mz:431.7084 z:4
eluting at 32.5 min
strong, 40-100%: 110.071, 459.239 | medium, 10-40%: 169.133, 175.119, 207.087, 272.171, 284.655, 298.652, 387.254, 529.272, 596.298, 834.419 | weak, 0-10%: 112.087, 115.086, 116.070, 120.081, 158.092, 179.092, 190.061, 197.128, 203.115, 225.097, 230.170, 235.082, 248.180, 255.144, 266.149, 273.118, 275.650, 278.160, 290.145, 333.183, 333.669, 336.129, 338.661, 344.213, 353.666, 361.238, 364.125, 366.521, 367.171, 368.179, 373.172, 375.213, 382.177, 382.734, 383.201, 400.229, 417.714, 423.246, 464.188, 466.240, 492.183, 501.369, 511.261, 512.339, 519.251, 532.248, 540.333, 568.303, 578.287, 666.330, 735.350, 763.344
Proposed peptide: [+229.1629]-GGDHVPVS[+79.9663]HEQPR
Match confidence: 99%
Mods: a TMT 6/10/11-plex tag on the N-terminus and phosphorylation on S8
Chemical formula: C67[13C]4H112N22[15N]O25P
Calculated monoisotopic mass: 1722.8042 Da
Mass error: +0.2 ppm
Intensity explained: 71%
Backbone bonds with an ion: 8 of 12
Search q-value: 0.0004
From protein: Solute carrier family 38 member 10 (SLC38A10, Q9HBR0)
Protein positions: 990-1002
Protein's organism: Homo sapiens
Observed mass: 1722.804 Da
Order not shown by the fragments: G1-G2, V5-S8
Peak labels:
110.071 → imm H
112.087 → imm R-NH3
158.092 → y(1)-NH3
169.133 → int. VP-CO
175.119 → y(1)
197.128 → int. VP
230.170 → intact tag
255.144 → y(2)-NH3
272.171 → y(2)
298.652 → b(4)²⁺
333.669 → y(5)²⁺
344.213 → b(2)
364.125 → int. PVS[+79.9663]
368.179 → y(6)-H3PO4²⁺
383.201 → y(3)-NH3
400.229 → y(3)
417.714 → y(7)-H3PO4²⁺
459.239 → b(3)
466.240 → y(8)-H3PO4²⁺
511.261 → y(4)-H2O
529.272 → y(4)
568.303 → a(4)
578.287 → b(4)-H2O
596.298 → b(4)
666.330 → y(5)
735.350 → y(6)-H3PO4
834.419 → y(7)-H3PO4

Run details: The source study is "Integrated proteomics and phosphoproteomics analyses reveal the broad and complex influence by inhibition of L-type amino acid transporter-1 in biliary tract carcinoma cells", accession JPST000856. Sample from Homo sapiens. Sample conditions: strain: KKU-100; material: biliary tract cancer cells; extract: IMAC phosphopeptide enrichment. The digest was prepared with trypsin. Instrument | Q Exactive.